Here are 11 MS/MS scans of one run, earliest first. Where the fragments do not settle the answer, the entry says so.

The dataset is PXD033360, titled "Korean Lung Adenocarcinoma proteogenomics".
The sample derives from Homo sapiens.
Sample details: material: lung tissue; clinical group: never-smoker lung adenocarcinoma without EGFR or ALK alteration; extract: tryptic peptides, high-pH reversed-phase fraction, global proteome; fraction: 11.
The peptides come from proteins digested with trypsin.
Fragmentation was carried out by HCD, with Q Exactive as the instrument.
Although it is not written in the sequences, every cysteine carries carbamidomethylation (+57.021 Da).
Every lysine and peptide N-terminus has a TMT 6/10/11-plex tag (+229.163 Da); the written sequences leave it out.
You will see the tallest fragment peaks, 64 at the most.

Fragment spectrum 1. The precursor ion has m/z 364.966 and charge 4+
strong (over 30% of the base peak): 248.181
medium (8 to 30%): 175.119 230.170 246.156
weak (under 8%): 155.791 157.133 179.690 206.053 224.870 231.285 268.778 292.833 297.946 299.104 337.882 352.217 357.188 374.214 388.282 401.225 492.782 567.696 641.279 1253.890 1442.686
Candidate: no peptide assigned

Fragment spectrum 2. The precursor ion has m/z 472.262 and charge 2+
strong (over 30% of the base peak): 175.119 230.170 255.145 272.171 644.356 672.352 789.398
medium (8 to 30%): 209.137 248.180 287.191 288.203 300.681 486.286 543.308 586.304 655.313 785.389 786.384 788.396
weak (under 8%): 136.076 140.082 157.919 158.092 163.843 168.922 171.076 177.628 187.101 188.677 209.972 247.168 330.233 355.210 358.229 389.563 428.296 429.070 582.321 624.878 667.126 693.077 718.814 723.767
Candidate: GAQGEPR, 85%
Chemical formula: C36[13C]4H67N12[15N]O13; Matched intensity: 58%
Marked peaks: 158.092 (y1-NH3), 175.119 (y1), 230.170 (tag ion), 255.145 (y2-NH3), 272.171 (y2), 287.191 (b1), 330.233 (a2), 358.229 (b2), 486.286 (b3), 543.308 (b4), 644.356 (a5), 672.352 (b5)

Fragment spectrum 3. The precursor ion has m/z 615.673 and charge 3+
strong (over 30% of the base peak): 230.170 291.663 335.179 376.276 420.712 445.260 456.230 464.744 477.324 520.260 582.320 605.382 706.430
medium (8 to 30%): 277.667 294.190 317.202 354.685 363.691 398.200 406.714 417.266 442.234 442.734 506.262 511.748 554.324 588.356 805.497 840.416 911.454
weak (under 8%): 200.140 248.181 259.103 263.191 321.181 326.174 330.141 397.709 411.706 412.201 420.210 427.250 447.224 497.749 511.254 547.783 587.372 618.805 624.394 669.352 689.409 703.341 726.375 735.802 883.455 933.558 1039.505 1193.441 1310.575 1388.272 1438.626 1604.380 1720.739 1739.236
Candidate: no confident match
Seems to contain ions of: SQHSGNAQVTQTK/3 at m/z 615.34, with 376.276 (y1), 445.260 (b2), 477.324 (y2), 582.320 (b3), 605.382 (y3), 669.352 (b4), 706.430 (y4), 726.375 (b5), 805.497 (y5), 840.416 (b6), 911.454 (b7), 933.558 (y6), 1039.505 (b8)

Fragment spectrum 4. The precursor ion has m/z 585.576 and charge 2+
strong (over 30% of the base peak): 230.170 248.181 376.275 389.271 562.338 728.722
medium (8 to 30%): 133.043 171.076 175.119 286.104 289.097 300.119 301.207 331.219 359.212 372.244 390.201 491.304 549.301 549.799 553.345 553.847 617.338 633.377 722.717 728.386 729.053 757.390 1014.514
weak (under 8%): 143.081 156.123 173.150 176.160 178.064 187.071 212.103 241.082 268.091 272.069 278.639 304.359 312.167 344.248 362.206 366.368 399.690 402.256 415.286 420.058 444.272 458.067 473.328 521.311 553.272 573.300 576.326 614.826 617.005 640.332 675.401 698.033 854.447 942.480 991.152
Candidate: not identified

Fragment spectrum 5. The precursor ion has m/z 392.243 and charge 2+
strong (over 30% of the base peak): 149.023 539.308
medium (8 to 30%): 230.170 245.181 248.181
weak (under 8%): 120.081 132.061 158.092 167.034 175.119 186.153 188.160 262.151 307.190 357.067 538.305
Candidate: no peptide assigned

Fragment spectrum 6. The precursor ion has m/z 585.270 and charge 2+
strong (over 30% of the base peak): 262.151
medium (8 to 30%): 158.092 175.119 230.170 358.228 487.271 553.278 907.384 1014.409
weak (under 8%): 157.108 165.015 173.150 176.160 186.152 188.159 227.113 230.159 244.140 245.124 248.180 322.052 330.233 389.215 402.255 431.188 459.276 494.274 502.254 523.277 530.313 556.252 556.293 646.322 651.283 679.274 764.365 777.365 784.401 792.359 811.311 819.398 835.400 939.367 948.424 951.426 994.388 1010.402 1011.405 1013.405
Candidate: unassigned

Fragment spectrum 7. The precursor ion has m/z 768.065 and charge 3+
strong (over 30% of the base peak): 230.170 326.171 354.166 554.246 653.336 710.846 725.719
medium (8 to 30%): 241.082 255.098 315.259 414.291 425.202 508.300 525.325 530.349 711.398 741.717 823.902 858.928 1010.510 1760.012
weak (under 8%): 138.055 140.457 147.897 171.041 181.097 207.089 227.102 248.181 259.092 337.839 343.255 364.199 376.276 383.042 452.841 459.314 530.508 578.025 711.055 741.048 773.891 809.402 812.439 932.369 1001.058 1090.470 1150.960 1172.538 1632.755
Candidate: unassigned

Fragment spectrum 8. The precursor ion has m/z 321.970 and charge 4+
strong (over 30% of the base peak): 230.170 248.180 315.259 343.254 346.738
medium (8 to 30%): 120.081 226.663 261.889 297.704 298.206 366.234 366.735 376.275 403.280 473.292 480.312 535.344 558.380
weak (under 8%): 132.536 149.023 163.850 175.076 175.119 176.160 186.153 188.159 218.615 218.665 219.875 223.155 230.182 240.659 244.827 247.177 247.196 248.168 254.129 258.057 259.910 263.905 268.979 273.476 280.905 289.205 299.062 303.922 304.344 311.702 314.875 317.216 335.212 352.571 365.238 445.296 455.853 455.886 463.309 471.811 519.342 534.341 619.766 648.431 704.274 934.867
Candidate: no reliable match

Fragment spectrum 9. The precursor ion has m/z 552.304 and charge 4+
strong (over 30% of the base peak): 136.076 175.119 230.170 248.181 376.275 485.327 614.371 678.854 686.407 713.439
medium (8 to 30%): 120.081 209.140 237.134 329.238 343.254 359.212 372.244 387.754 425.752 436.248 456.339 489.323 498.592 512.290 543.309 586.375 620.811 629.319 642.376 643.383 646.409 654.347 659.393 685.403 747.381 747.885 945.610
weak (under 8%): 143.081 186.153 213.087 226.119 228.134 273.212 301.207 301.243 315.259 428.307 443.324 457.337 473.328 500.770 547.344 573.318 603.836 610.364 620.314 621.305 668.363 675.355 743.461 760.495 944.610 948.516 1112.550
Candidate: AALEVHVQEETVGPWRR, 99%
Chemical formula: C95[13C]4H157N28[15N]O28; Matched intensity: 51%
Marked peaks: 175.119 (y1), 230.170 (tag ion), 273.212 (a1), 301.207 (b1), 372.244 (b2), 425.752 (b6++), 436.248 (y7++), 457.337 (a3), 485.327 (b3), 498.592 (y12+++), 500.770 (y8++), 586.375 (a4), 603.836 (b9++), 614.371 (b4), 620.314 (y10-H2O++), 620.811 (y10-NH3++), 629.319 (y10++), 654.347 (y5-NH3), 668.363 (b10++), 678.854 (y11++), 713.439 (b5), 747.381 (y12++), 747.885 (y12++ iso1), 1112.550 (y9-NH3)

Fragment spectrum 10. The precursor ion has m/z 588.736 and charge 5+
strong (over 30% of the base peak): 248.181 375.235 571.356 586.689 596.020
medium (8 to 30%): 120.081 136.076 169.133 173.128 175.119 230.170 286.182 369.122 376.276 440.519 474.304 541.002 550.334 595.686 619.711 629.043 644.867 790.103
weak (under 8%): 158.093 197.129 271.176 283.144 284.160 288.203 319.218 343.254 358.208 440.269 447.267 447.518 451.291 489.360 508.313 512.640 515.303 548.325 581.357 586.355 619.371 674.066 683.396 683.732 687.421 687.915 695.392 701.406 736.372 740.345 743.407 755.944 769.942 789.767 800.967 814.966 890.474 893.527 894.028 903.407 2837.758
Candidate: none found

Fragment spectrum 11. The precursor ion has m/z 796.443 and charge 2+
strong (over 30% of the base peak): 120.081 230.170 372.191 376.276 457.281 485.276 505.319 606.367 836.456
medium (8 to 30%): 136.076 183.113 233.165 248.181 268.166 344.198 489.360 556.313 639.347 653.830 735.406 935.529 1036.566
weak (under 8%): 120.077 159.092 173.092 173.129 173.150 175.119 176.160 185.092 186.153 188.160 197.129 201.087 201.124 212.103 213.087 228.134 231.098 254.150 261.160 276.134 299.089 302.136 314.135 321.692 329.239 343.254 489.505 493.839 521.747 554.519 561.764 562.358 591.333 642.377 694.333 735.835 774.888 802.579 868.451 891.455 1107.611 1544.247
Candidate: no reliable match